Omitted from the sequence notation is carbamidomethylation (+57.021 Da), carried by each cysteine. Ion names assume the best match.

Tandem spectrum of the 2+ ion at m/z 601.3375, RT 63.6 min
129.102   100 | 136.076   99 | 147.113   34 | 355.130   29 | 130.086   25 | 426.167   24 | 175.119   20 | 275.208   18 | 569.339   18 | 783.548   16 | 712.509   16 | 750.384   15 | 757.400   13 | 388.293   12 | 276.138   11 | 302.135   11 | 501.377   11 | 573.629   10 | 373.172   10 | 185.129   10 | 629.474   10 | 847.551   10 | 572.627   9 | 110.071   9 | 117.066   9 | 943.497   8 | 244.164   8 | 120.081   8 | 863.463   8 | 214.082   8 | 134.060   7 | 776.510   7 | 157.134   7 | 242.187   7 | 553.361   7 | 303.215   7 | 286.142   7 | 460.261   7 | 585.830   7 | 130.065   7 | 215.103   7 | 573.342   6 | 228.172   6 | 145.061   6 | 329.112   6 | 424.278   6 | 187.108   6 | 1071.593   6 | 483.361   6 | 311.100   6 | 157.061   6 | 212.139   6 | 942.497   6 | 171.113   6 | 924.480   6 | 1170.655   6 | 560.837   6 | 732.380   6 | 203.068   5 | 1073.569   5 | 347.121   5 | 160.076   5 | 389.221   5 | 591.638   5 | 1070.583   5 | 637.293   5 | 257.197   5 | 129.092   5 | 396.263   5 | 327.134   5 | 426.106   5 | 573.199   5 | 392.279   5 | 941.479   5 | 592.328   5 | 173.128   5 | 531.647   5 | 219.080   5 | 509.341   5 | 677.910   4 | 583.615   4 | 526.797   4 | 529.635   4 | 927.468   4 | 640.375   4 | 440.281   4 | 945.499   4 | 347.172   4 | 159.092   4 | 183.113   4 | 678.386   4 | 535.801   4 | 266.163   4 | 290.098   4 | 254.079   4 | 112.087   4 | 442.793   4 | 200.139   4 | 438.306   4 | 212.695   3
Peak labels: 147.113 (y(1)), 275.208 (y(2)), 388.293 (y(3)), 501.377 (y(4)), 629.474 (y(5)), 776.510 (y(6)), 847.551 (y(7)), 424.278 (y(7)++), 355.130 (b(2)), 426.167 (b(3)), 573.199 (b(4)), 927.468 (b(7)), 129.102 (y(1)-H2O), 130.086 (y(1)-NH3), 257.197 (y(2)-H2O), 712.509 (y(6)-CH4SO), 783.548 (y(7)-CH4SO), 392.279 (y(7)-CH4SO++), 750.384 (b(6)-CH4SO), 327.134 (a(2)), 569.339 (p-CH4SO++), 592.328 (p-H2O++), 389.221 (int(M[Oxidation]KI)), 460.261 (int(AM[Oxidation]KI)), 136.076 (imm(Y))
First choice: [Formyl]-YYAM[Oxidation]KILKK (0.90)
Error: +2.3 ppm
Intensity explained: 51%
Observed mass: 1200.660 Da
Residues whose order the peaks leave open: Y1-Y2

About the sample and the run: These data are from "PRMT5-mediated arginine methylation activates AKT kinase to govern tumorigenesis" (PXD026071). Biological source: Homo sapiens. Protease used: trypsin. Data were collected with HCD fragmentation on Orbitrap Fusion Lumos.